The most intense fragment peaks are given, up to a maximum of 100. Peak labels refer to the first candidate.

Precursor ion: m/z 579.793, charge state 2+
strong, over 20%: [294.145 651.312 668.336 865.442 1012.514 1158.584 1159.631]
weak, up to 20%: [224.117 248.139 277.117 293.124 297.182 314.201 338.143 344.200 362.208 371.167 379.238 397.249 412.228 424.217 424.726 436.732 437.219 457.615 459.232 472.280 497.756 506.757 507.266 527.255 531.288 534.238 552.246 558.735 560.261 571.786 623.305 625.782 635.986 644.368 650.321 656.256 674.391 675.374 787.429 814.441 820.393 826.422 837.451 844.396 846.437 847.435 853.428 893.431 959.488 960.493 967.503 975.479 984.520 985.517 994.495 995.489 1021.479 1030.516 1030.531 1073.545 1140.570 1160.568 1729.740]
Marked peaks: y2 = 294.145; b3 = 338.143; b4 = 437.219; b5 = 552.246; b6 = 651.312; b7 = 865.442; b8 = 1012.514; b8 2+ = 506.757; y2-NH3 = 277.117; b5-H2O = 534.238; b7-H2O = 847.435; b7-H2O 2+ = 424.217; b8-H2O = 994.495; b8-NH3 = 995.489; b8-H2O 2+ = 497.756; a7 = 837.451; a8 = 984.520; prec = 1158.584; internal-K(+86.04)F = 362.208
Putative peptide: EAHVDVK(+86.04)FQ
ID confidence: good, 90%
Intensity explained: 63% | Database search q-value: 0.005 | Protein match: Succinate--CoA ligase [ADP-forming] subunit beta, mitochondrial (Sucla2, Q9Z2I9) | Position in protein: 452-460 | Organism: Mus musculus | Neutral mass: 1157.571 Da | Specificity: one end was not made by the enzyme | Order not fixed by the main ion series: E1-H3

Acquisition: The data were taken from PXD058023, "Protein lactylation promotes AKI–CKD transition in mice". Taxonomy: Mus musculus. Experimental condition: material: kidney. Enzyme: trypsin. The mass spectrometer used for acquisition was timsTOF Pro. Where isotope peaks gave a fragment's charge, it was converted to its singly charged m/z.